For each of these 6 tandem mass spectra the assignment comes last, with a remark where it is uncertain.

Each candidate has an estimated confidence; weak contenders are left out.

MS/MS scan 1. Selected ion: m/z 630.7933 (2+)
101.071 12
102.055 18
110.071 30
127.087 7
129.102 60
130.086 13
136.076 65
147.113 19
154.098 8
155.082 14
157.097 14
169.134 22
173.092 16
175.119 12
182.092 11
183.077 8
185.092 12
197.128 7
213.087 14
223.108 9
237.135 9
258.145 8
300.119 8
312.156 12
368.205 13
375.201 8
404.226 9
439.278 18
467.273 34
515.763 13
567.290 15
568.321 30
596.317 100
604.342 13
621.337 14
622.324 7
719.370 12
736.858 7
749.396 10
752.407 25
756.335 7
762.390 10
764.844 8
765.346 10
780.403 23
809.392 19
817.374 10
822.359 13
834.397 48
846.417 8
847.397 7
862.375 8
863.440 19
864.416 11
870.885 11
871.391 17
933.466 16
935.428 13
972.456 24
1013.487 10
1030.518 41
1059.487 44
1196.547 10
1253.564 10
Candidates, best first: no confident match

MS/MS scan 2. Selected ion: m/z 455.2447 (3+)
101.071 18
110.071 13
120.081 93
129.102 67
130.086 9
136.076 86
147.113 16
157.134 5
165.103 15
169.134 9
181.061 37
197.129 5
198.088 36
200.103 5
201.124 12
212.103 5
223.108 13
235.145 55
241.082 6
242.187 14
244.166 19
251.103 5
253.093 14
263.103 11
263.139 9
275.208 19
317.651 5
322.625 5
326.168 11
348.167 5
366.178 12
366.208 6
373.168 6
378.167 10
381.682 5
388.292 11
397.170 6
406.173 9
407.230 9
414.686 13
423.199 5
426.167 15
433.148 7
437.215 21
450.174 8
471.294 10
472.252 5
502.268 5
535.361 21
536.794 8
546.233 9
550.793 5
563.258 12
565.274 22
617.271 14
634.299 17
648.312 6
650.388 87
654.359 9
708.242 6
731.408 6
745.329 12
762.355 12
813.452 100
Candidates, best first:
  T[+79.9663]IRVYDFLKK selected as M+1 | likely
  TIRVY[+79.9663]DFLKK selected as M+1 | long shot
The site of the modification is ambiguous.
What each peak is (first sequence):
101.071 18 ?
110.071 13 ?
120.081 93 imm(F)
129.102 67 y1-H2O
130.086 9 y1-NH3
136.076 86 imm(Y)
147.113 16 y1
157.134 5 ?
165.103 15 ?
169.134 9 ?
181.061 37 ?
197.129 5 b2-H3PO4
198.088 36 ?
200.103 5 ?
201.124 12 ?
212.103 5 ?
223.108 13 ?
235.145 55 internal-VY-CO
241.082 6 ?
242.187 14 internal-LK
244.166 19 ?
251.103 5 ?
253.093 14 ?
263.103 11 internal-DF
263.139 9 internal-VY
275.208 19 y2
317.651 5 ?
322.625 5 ?
326.168 11 ?
348.167 5 b5-H2O++
366.178 12 ?
366.208 6 ?
373.168 6 ?
378.167 10 internal-VYD
381.682 5 ?
388.292 11 y3
397.170 6 ?
406.173 9 b6-NH3++
407.230 9 y6++
414.686 13 b6++
423.199 5 ?
426.167 15 internal-YDF
433.148 7 ?
437.215 21 ?
450.174 8 ?
471.294 10 ?
472.252 5 ?
502.268 5 ?
535.361 21 y4
536.794 8 ?
546.233 9 ?
550.793 5 ?
563.258 12 ?
565.274 22 ?
617.271 14 ?
634.299 17 ?
648.312 6 ?
650.388 87 y5
654.359 9 ?
708.242 6 ?
731.408 6 ?
745.329 12 ?
762.355 12 ?
813.452 100 y6

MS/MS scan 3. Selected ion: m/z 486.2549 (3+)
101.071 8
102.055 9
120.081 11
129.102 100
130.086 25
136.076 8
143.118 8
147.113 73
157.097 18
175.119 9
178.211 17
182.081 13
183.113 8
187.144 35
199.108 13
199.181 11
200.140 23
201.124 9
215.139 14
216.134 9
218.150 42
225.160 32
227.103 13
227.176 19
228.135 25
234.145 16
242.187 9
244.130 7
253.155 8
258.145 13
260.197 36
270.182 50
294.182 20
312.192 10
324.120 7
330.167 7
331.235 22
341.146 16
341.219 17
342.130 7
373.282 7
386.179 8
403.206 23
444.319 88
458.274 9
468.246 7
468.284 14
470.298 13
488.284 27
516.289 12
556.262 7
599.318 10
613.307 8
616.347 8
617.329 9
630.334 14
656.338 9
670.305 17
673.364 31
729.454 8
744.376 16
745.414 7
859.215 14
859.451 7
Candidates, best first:
  [+42.0106]-VKANLFAMS[+79.9663]LIK | near certain
Modified residues: acetylation on the N-terminus and phosphorylation on S9
Intensity explained: 34%
What each peak is:
101.071 8 ?
102.055 9 ?
120.081 11 imm(F)
129.102 100 y1-H2O
130.086 25 y1-NH3
136.076 8 ?
143.118 8 ?
147.113 73 y1
157.097 18 ?
175.119 9 ?
178.211 17 ?
182.081 13 ?
183.113 8 ?
187.144 35 y3++
199.108 13 ?
199.181 11 ?
200.140 23 ?
201.124 9 ?
215.139 14 ?
216.134 9 ?
218.150 42 ?
225.160 32 ?
227.103 13 ?
227.176 19 ?
228.135 25 b4++
234.145 16 ?
242.187 9 a2
244.130 7 ?
253.155 8 b2-NH3
258.145 13 ?
260.197 36 y2
270.182 50 b2
294.182 20 ?
312.192 10 ?
324.120 7 ?
330.167 7 ?
331.235 22 ?
341.146 16 ?
341.219 17 b3
342.130 7 ?
373.282 7 y3
386.179 8 ?
403.206 23 ?
444.319 88 ?
458.274 9 ?
468.246 7 ?
468.284 14 ?
470.298 13 ?
488.284 27 ?
516.289 12 ?
556.262 7 ?
599.318 10 ?
613.307 8 ?
616.347 8 ?
617.329 9 ?
630.334 14 ?
656.338 9 ?
670.305 17 ?
673.364 31 ?
729.454 8 ?
744.376 16 ?
745.414 7 ?
859.215 14 ?
859.451 7 ?

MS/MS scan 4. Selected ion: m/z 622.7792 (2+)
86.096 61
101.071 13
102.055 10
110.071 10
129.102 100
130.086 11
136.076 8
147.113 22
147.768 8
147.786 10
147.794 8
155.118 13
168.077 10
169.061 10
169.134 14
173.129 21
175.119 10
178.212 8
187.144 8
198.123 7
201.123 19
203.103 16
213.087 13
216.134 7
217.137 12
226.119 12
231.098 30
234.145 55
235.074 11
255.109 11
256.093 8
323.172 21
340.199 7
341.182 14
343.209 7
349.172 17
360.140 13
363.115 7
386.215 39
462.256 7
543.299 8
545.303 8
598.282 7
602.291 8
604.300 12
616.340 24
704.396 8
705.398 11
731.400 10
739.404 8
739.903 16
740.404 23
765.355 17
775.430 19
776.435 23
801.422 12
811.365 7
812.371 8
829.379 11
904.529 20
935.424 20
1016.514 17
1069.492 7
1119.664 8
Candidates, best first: not identified

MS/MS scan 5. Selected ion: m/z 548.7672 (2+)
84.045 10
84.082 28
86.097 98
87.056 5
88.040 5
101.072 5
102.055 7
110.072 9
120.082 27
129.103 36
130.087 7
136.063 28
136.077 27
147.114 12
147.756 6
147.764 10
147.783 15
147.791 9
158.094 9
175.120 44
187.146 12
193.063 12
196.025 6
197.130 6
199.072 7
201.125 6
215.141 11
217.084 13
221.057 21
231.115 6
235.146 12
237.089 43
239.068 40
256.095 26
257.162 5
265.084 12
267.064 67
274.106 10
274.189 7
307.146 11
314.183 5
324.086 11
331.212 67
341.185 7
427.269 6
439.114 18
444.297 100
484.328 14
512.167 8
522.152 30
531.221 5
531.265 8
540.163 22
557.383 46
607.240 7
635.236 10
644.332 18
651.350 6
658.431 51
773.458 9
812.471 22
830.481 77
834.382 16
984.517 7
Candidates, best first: unassigned

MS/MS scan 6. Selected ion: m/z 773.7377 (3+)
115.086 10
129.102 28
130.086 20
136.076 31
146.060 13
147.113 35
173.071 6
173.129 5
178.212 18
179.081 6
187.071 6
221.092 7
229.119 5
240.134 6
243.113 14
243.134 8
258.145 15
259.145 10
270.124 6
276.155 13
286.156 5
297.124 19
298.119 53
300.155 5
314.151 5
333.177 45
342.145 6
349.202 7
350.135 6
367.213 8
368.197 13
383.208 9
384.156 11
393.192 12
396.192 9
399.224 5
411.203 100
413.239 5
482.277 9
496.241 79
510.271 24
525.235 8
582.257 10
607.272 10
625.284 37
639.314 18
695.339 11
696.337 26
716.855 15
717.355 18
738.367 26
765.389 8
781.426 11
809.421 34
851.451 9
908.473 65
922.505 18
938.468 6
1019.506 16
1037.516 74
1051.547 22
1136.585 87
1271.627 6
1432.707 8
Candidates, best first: unidentified

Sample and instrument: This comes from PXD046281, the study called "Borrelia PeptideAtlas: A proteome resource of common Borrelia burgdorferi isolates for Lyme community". The sample was sourced from Borreliella burgdorferi. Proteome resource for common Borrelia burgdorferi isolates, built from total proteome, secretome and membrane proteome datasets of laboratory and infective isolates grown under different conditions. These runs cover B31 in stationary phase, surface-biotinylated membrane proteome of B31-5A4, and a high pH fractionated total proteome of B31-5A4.